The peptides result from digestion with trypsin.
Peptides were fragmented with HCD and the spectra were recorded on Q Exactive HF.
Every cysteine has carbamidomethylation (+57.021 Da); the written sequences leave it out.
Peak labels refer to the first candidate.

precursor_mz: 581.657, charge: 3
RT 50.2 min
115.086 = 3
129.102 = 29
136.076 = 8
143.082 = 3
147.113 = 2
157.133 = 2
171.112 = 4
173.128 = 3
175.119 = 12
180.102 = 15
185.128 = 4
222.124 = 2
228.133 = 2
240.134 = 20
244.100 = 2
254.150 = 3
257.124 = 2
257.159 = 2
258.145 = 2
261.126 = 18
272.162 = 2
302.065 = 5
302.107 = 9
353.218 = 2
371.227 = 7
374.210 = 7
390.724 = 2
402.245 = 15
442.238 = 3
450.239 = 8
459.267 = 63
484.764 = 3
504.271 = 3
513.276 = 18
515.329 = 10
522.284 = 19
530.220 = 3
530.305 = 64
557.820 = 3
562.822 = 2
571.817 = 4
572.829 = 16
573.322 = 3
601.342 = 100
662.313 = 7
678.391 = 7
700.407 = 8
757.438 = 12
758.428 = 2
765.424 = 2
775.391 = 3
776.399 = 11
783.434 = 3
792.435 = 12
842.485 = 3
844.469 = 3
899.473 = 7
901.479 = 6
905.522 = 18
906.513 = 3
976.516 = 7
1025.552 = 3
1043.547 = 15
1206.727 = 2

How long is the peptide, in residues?
19 residues in total.

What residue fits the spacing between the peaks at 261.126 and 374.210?
The gap equals 113.084 and corresponds to leucine or isoleucine (L/I), which has a residue mass of 113.084.

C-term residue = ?
R (arginine).

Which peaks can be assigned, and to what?
y1: 175.119
y4: 402.245
y5: 459.267
y6: 530.305
y7: 601.342
y8: 700.407
y9: 757.438
y10: 844.469
y11: 901.479
b2: 261.126
b3: 374.210
b8: 842.485
b11: 1043.547
b11++: 522.284
b12++: 571.817
y2-NH3: 257.159
y5-NH3: 442.238
y6-NH3: 513.276
b10-H2O++: 484.764
b11-H2O: 1025.552
int. AA-CO: 115.086
int. AA: 143.082
int. VA: 171.112
int. GVA: 228.133
int. AAGG: 257.124

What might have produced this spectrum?
IM(ox)LKPATAGSGVAAGGAVR
Match probability: 0.99

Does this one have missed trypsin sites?
None were missed.

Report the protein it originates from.
Small ribosomal subunit protein uS5 (rpsE, A0A3Q8CWZ7, Liquorilactobacillus hordei), residues 94 to 112.